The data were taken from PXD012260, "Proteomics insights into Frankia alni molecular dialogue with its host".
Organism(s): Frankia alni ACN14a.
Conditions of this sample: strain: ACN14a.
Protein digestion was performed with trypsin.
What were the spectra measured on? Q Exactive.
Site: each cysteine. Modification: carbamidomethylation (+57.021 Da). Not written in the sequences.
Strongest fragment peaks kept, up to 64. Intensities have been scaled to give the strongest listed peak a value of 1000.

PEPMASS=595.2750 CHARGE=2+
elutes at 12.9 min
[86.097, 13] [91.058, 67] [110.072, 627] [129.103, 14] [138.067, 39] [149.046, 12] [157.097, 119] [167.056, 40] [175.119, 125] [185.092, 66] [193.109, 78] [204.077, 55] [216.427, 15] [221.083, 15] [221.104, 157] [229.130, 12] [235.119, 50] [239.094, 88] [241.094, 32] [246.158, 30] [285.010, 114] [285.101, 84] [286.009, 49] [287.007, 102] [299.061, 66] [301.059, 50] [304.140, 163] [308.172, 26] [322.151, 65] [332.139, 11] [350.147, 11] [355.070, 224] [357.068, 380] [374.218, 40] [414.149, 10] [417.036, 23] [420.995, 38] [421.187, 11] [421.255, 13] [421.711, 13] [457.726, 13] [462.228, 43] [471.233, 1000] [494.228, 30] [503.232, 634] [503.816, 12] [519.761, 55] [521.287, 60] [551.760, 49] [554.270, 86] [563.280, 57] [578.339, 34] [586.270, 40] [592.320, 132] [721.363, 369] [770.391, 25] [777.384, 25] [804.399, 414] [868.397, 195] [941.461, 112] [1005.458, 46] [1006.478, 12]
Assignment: SPHM[Oxidation]EAFQAR
Reliability: 99%
Chemical formula: C50H76N16O16S; Monoisotopic mass: 1188.5346 Da; Error: +0.7 ppm; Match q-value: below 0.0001; Protein: Chaperone protein HtpG (htpG, Q0RIP0); Taxon: Frankia alni; Residues whose order the peaks leave open: none
Explained peaks: 110.072 (imm H); 157.097 (a2); 175.119 (y1); 185.092 (b2); 229.130 (y2-NH3); 235.119 (PH internal); 246.158 (y2); 285.101 (HM[Oxidation] internal); 304.140 (b3-H2O); 322.151 (b3); 374.218 (y3); 471.233 (y8-CH4SO++); 494.228 (y8-H2O++); 503.232 (y8++); 519.761 (y9-CH4SO++); 521.287 (y4); 551.760 (y9++); 586.270 (precursor-H2O++); 592.320 (y5); 721.363 (y6); 804.399 (y7-CH4SO); 868.397 (y7); 941.461 (y8-CH4SO); 1005.458 (y8)